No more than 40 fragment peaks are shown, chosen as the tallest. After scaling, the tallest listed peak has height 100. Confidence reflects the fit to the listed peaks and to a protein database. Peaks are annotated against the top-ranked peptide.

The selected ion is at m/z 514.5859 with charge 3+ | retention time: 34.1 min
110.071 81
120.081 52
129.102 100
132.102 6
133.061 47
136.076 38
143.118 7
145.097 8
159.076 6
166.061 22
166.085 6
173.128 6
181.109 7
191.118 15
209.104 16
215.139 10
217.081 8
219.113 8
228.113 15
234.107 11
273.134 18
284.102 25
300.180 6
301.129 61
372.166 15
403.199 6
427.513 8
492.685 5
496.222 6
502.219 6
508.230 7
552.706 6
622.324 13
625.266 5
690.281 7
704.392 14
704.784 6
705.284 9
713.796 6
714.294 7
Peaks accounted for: 133.061 = y1 +N, 234.107 = y2 +T, 301.129 = b2 +YH, 372.166 = b3 +A, 217.081 = y2-NH3, 273.134 = a2, 159.076 = int SA, 181.109 = int HA-CO, 191.118 = int AF-CO, 209.104 = int HA, 219.113 = int AF, 110.071 = imm(H), 120.081 = imm(F), 136.076 = imm(Y)
Ranked matches:
1) YHAFSAM(ox)KKVETN, probability 90%
PTMs: oxidation on M7; Formula: C68H104N18O21S; Calculated mass: 1540.7344 Da; Error: +0.9 ppm; Bond coverage: 4 of 12; Organism: Homo sapiens; Observed mass: 1540.736 Da; Residues the ladder does not order: Y1-H2, F4-E11

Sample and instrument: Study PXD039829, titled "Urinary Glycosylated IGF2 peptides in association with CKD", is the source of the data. The sample is from Homo sapiens. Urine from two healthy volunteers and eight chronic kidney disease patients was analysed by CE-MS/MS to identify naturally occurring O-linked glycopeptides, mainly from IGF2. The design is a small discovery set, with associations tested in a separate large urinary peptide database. Digestion protocol: none (no protease).